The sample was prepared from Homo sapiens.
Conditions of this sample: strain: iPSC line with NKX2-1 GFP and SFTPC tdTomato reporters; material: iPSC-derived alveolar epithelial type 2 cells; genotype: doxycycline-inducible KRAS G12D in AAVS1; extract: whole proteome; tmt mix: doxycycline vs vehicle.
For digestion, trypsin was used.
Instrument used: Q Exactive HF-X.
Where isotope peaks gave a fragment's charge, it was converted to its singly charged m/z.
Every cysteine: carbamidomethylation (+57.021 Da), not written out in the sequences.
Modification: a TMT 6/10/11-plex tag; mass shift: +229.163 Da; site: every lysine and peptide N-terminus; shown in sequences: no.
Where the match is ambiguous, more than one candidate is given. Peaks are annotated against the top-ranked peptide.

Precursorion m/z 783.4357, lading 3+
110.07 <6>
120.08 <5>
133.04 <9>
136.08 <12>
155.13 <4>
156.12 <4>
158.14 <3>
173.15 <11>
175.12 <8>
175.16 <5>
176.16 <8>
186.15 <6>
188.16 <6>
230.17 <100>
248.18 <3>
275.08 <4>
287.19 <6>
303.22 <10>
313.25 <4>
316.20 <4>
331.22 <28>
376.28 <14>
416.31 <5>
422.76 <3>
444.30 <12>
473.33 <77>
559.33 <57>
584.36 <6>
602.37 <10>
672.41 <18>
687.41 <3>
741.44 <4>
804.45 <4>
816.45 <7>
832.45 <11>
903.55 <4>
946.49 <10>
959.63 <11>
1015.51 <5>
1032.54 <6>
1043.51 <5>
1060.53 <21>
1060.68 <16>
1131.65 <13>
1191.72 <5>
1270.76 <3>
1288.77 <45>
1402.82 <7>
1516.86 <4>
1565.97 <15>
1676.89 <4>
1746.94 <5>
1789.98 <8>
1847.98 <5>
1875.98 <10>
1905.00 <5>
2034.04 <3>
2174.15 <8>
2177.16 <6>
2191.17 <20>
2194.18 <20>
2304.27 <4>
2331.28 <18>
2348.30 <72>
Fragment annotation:
m/z 376.28: y1 +K
m/z 473.33: y2 +P
m/z 602.37: y3 +E
m/z 959.63: y4 +K
m/z 1060.68: y5 +T
m/z 1191.72: y6 +M
m/z 1288.77: y7 +P
m/z 1402.82: y8 +N
m/z 1516.86: y9 +N
m/z 1676.89: y10 +C
m/z 1789.98: y11 +L
m/z 1905.00: y12 +D
m/z 331.22: b1 +T
m/z 444.30: b2 +I
m/z 559.33: b3 +D
m/z 672.41: b4 +L
m/z 832.45: b5 +C
m/z 946.49: b6 +N
m/z 1060.53: b7 +N
m/z 1746.94: b11
m/z 1875.98: b12 +E
m/z 584.36: y3-18
m/z 1270.76: y7-18
m/z 1043.51: b7-17
m/z 303.22: a1
m/z 416.31: a2
m/z 804.45: a5
m/z 1032.54: a7
m/z 1847.98: a12
m/z 2348.30: precursor
m/z 275.08: internal CN
m/z 687.41: internal PMTK
m/z 816.45: internal PMTKE
m/z 133.04: immonium C(cam)
m/z 230.17: cleaved tag
Peptide candidates:
1. TIDLCNNPMTKEPK: 0.99
Modified residues: only the fixed ones; Molecular formula: C93[13C]12H177N22[15N]3O30S2; Calculated mass: 2347.2848 Da; Error: +0.2 ppm; Matched intensity: 74%; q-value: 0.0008; Measured neutral mass: 2347.285 Da; Order not fixed by the main ion series: none